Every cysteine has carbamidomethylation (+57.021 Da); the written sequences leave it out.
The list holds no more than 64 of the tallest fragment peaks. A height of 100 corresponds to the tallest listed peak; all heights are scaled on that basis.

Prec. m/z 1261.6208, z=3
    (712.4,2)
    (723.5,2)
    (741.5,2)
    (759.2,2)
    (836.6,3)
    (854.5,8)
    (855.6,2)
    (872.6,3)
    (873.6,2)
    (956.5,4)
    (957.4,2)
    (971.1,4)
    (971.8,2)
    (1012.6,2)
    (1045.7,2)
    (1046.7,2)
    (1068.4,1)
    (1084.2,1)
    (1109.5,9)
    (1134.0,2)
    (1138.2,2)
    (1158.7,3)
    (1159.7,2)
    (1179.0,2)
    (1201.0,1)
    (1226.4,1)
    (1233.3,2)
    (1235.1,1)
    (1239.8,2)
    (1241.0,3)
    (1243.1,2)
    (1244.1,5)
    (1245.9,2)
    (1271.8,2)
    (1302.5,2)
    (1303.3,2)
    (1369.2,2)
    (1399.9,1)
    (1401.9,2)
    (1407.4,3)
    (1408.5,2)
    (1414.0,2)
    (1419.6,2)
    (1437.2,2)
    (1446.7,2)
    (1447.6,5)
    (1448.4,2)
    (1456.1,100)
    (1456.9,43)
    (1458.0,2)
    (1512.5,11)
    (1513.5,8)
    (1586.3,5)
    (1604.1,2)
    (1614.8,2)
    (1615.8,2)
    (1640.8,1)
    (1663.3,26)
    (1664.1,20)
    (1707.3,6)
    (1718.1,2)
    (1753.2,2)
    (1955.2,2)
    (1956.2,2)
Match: LVGTSPGFIPPILN(deam)EDVYDEIIKISDEDAYTTTR (0.60)
Fragment ions: y(6) (712.4), b(8)-H2O (741.5), b(9)-H2O (854.5), b(9)-H2O M+1 (855.6), b(9) (872.6), y(8) (956.5), y(8) M+1 (957.4), y(29)³⁺ (1109.5), y(10) (1158.7), y(10) M+1 (1159.7), y(25)²⁺ (1456.1), y(13) or y(26)²⁺ (1512.5), y(27)²⁺ (1586.3), y(28)²⁺ (1614.8), y(29)²⁺ (1663.3)

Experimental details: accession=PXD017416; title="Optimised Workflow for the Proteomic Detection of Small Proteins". Sample origin: Bacillus subtilis subsp. subtilis str. 168. Experimental condition: strain: 168 trp+; material: cells (intracellular proteins); extract: Arg-C digest; method: LTQ Orbitrap Elite, CID. Fragmentation was carried out by CID. Fragment tolerance: 0.5 m/z.